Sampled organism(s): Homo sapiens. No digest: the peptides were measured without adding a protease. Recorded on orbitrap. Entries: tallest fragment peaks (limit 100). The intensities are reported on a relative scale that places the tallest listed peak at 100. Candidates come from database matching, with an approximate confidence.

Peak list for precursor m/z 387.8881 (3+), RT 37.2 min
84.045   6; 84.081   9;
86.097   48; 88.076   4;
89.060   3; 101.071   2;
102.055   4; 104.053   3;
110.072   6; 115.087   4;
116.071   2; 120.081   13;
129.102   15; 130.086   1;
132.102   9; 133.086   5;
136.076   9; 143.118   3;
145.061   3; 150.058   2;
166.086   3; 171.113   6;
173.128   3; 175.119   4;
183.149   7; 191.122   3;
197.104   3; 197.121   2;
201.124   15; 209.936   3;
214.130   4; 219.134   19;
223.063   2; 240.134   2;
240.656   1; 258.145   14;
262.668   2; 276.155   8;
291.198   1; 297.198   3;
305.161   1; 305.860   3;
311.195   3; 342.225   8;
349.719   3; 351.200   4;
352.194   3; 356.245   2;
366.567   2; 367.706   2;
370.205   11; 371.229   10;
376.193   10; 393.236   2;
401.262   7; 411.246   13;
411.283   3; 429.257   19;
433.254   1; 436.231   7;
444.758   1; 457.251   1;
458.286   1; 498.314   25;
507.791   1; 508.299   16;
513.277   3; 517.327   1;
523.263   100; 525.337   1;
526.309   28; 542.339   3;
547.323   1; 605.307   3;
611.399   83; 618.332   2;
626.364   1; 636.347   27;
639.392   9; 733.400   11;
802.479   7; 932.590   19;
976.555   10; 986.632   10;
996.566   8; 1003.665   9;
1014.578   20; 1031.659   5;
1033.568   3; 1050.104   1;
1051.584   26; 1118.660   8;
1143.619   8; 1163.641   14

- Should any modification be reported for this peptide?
  No, nothing to report.

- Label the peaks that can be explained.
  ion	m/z
y1 +F	166.086
y3 +NR	436.231
y4 +S	523.263
y5 +L	636.347
y6 +P	733.400
b2 +GR	214.130
b3 +K	342.225
b4 +S	429.257
b5 +P	526.309
b6 +L	639.392
b9 +SNR	996.566
y2-NH3	305.161
y5-H2O	618.332
b2-NH3	197.104
b4-H2O	411.246
b5-H2O	508.299
b6-H2O^2	311.195
a4	401.262
a5	498.314
a6	611.399
immonium K-NH3	84.081
immonium L/I	86.097
immonium F	120.081

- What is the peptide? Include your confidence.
  GRKSPLSNRF
Estimated probability: 0.99
Other contenders: -

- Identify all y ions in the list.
  y1, y3, y4, y5 and y6.

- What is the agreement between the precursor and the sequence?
  The calculated m/z is 387.8878, so the error is +0.9 ppm.

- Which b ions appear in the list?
  b2, b3, b4, b5, b6 and b9.